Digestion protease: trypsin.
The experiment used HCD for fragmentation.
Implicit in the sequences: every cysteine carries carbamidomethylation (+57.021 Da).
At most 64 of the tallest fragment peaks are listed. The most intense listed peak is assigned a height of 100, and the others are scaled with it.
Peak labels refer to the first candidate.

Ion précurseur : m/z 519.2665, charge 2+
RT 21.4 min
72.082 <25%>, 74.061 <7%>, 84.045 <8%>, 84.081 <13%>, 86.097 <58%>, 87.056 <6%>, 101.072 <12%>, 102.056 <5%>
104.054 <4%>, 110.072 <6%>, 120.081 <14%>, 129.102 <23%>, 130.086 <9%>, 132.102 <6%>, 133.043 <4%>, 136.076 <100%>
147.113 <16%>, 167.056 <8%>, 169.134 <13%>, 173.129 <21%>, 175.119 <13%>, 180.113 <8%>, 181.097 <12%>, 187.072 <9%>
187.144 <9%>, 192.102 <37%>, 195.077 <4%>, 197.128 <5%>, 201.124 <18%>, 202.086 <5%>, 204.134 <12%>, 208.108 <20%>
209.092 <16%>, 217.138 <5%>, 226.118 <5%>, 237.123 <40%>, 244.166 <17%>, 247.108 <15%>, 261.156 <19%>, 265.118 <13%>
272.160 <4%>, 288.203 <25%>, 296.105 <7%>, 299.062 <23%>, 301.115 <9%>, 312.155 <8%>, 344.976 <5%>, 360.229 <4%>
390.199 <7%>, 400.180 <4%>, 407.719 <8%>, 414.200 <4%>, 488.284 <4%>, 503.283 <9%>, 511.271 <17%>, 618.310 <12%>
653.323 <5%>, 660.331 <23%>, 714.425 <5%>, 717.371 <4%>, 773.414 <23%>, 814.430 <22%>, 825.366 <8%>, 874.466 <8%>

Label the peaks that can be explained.
147.113 y1, 261.156 y2, 360.229 y3, 488.284 y4, 660.331 y6, 773.414 y7, 874.466 y8, 265.118 b2, 129.102 y1-H2O, 130.086 y1-NH3, 247.108 b2-H2O, 237.123 a2, 272.160 int(TLG), 301.115 int(GDQ), 400.180 int(GDQV), 414.200 int(LGDQ), 72.082 immonium V, 74.061 immonium T, 84.045 immonium Q-NH3, 84.081 immonium K-NH3, 86.097 immonium L/I, 87.056 immonium N, 101.072 immonium Q, 136.076 immonium Y

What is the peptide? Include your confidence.
- YTLGDQVNK | 0.99

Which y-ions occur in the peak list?
y1, y2, y3, y4, y6, y7 and y8.

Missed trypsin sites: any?
Missed cleavages: none.